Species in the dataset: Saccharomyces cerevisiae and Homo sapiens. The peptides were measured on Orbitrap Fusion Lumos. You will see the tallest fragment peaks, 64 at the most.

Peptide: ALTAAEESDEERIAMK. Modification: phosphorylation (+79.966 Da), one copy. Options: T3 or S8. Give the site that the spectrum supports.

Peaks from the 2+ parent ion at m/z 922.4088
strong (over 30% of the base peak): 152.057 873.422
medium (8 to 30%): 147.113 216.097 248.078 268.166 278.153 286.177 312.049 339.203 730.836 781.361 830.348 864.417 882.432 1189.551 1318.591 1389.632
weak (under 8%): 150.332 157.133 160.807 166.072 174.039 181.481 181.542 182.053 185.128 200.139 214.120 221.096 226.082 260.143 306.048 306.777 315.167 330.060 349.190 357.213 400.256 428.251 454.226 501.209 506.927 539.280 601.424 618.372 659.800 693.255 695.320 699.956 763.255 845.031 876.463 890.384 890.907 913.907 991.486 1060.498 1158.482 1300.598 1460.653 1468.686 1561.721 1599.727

The observation of b3 at 286.177, b4 at 357.213 and y9 at 1158.482 is consistent with S8 and inconsistent with T3. With the modification at S8, the peptide reads ALTAAEES(ph)DEERIAMK.

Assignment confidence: 99%
Peak labels:
| m/z | ion |
|---|---|
| 147.113 | y1 +K |
| 278.153 | y2 +M |
| 349.190 | y3 +A |
| 618.372 | y5 +RI |
| 876.463 | y7 +EE |
| 991.486 | y8 +D |
| 1158.482 | y9 +S(ph) |
| 830.348 | y14^2 |
| 185.128 | b2 +AL |
| 286.177 | b3 +T |
| 357.213 | b4 +A |
| 428.251 | b5 +A |
| 260.143 | y2-H2O |
| 1060.498 | y9-H3PO4 |
| 1189.551 | y10-H3PO4 |
| 1318.591 | y11-H3PO4 |
| 659.800 | y11-H3PO4^2 |
| 1389.632 | y12-H3PO4 |
| 695.320 | y12-H3PO4^2 |
| 730.836 | y13-H3PO4^2 |
| 1561.721 | y14-H3PO4 |
| 781.361 | y14-H3PO4^2 |
| 268.166 | b3-H2O |
| 339.203 | b4-H2O |
| 539.280 | b6-H2O |
| 1468.686 | b14-H3PO4 |
| 1599.727 | b15-H3PO4 |
| 157.133 | a2 |
| 400.256 | a5 |
| 873.422 | precursor-H3PO4^2 |